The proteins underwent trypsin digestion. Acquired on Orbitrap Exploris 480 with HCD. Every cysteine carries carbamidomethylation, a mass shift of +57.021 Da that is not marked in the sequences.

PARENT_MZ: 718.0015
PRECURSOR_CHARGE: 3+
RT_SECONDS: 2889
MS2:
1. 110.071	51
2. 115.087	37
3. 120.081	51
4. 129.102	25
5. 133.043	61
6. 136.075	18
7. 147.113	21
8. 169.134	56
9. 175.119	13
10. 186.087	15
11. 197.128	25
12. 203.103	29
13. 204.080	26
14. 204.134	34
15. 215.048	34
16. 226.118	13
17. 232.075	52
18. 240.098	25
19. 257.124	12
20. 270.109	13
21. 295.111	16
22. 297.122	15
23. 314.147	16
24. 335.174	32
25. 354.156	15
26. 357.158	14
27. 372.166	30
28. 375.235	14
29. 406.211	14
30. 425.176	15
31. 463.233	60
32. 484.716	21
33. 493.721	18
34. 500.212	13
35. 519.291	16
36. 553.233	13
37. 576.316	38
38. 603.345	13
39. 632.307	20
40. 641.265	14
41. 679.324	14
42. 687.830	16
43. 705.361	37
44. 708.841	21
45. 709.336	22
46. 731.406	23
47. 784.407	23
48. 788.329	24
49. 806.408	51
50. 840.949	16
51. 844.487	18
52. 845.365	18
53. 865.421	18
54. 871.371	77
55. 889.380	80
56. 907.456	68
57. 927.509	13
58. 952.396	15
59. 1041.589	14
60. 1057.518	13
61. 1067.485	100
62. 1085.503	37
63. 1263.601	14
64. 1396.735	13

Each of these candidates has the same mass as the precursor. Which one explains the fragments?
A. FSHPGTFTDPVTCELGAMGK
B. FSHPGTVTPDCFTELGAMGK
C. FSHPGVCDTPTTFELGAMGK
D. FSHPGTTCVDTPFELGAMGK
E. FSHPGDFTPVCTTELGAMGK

Answer: E
b and y ions with a match: 9 for A, 10 for B, 8 for C, 9 for D and 18 for E.

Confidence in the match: 99%
Fragment ions: 110.071 Imm-H | 120.081 Imm-F | 129.102 y1-H2O | 133.043 Imm-C(cam) | 147.113 y1 | 169.134 int PV-CO | 197.128 int PV | 203.103 int TT | 204.134 y2 | 270.109 int PGD | 335.174 y3 | 354.156 b3-H2O | 357.158 int PVC | 372.166 b3 | 406.211 y4 | 463.233 y5 | 484.716 b9-H2O²⁺ | 493.721 b9²⁺ | 576.316 y6 | 632.307 y12²⁺ | 641.265 b6 | 705.361 y7 | 788.329 b7 | 806.408 y8 | 871.371 b8-H2O | 889.380 b8 | 907.456 y9 | 1067.485 y10 | 1085.503 b10 | 1263.601 y12